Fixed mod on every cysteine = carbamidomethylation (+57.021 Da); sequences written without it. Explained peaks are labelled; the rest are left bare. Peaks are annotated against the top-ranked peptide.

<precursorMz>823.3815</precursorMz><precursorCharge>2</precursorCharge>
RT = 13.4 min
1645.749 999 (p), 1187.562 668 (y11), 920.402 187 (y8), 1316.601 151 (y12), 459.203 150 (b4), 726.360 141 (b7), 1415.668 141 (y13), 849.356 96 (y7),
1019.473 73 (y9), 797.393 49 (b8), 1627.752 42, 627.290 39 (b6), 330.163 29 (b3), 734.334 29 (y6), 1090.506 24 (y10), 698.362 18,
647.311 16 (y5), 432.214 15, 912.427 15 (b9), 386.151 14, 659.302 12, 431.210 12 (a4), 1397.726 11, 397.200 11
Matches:
* TEVEPAVADSESQQR, firm, 99%
Mods: none
Calculated mass: 1644.7591 Da
Intensity explained: 96%
Bond coverage: 9 of 14
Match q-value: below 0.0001
From protein: DUF2433 domain-containing protein (PDIGIT_LOCUS5062, A0A9W4XHE6)
Species: Periconia digitata
Neutral mass: 1644.748 Da
Order not fixed by the main ion series: T1-E2, E11-R15

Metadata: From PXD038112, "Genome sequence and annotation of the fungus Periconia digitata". The sample was prepared from Periconia digitata. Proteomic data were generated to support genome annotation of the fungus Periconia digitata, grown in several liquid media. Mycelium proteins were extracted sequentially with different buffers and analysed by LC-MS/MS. Sample details: strain: Y3 (CNCM I-4278); material: mycelium. Protein cleavage by trypsin. Spectra were acquired on timsTOF Pro.